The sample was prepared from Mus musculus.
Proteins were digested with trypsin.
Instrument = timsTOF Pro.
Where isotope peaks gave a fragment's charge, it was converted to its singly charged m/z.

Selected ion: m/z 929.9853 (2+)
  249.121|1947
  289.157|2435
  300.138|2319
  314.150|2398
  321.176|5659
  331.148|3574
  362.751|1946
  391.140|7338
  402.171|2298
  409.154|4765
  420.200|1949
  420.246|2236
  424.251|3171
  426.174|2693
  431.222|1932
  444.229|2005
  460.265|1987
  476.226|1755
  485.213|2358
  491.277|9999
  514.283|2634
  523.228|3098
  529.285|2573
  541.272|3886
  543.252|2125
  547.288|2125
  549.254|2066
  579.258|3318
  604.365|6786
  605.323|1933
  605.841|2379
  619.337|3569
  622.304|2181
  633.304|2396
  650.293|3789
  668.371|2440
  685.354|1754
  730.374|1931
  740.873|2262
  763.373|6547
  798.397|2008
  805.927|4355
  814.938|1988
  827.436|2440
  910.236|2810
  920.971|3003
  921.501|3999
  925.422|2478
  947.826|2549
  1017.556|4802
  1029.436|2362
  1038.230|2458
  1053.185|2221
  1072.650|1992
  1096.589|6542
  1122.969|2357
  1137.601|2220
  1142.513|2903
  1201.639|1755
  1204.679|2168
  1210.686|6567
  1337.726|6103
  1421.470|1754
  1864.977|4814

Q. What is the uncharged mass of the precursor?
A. First m/z − 1.00728, then × 2: 1857.956 Da.

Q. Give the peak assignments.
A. 249.121 is b2; 321.176 is y3; 391.140 is b3-H2O; 409.154 is b3; 420.246 is y4; 491.277 is y5; 579.258 is b5; 604.365 is y6; 622.304 is a6; 650.293 is b6; 763.373 is b7; 805.927 is y15 2+; 920.971 is precursor-H2O 2+; 1096.589 is y10; 1142.513 is b10; 1337.726 is y13

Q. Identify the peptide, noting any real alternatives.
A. FTC(cam)IGALYSELLAVSSK
Reliability: very high, 99%